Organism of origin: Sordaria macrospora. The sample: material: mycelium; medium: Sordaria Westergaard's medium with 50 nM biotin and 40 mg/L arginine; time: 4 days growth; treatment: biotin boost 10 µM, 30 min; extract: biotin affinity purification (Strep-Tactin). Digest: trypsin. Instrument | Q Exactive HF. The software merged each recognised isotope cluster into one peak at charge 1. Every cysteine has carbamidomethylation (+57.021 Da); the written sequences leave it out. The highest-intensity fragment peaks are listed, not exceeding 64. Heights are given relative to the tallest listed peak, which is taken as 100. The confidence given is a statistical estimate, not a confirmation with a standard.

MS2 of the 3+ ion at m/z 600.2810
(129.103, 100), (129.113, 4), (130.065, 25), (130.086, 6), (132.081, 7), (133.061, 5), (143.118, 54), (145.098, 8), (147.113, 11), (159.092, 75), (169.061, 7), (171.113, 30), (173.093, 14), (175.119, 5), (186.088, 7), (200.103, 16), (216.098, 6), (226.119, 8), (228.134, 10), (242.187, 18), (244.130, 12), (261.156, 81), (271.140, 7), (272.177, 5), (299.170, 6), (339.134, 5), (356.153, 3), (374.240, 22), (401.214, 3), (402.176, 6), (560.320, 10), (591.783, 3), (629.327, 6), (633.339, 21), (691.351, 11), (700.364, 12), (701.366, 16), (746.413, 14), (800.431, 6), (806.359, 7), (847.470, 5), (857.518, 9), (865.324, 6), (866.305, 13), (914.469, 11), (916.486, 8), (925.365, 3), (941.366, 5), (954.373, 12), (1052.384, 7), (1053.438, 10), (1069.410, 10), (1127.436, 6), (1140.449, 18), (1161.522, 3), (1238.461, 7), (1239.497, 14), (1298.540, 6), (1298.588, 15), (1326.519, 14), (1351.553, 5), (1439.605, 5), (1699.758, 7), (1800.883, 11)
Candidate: VAQAMHDQGDWWIKN
Reliability: 0.99
Modified residues: none
Calculated mass: 1797.8257 Da
Precursor mass error: -2.5 ppm
Matched intensity: 40%
Bond coverage: 10 of 14
Precursor neutral mass: 1797.821 Da
Identified fragments: 133.061 = y1, 143.118 = a2, 159.092 = Imm-W, 171.113 = b2, 244.130 = y2-NH3, 261.156 = y2, 271.140 = internal AQA, 299.170 = b3, 374.240 = y3, 560.320 = y4, 806.359 = y13-NH3++, 1053.438 = b10, 1161.522 = y9, 1239.497 = b11, 1298.588 = y10, 1699.758 = y14